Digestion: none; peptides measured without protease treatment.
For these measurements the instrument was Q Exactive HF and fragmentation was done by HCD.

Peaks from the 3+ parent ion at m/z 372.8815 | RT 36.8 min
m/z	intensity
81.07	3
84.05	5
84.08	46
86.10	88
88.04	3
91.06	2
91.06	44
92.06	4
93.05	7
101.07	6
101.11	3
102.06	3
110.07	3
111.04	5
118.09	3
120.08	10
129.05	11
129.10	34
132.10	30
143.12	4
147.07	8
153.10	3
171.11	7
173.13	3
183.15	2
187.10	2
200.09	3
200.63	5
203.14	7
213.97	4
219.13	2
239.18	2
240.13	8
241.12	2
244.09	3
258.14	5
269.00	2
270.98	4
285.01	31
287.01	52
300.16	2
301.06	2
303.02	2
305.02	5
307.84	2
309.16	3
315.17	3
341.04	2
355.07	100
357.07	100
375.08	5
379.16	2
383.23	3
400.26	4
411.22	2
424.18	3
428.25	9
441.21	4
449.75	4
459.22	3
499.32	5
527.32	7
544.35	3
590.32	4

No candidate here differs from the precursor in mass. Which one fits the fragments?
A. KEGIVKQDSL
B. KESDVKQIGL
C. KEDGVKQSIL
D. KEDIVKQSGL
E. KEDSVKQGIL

A, that is, KEGIVKQDSL. For the b and y ions, the match counts are 8 for A, 2 for B, 2 for C, 2 for D and 2 for E.

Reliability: 0.99
Fragment ions: 84.05: E-H2O immonium | 84.08: K-NH3 immonium | 86.10: L/I immonium | 88.04: D immonium | 101.07: Q immonium | 101.11: a1 | 102.06: E immonium | 132.10: y1 | 219.13: y2 | 240.13: b2-H2O | 241.12: b2-NH3 | 258.14: b2 | 300.16: EGI internal | 315.17: b3 | 383.23: b7-H2O^2 | 400.26: a4 | 411.22: b4-NH3 | 428.25: b4 | 449.75: b8^2 | 459.22: KQDS internal | 499.32: a5 | 527.32: b5 | 590.32: y5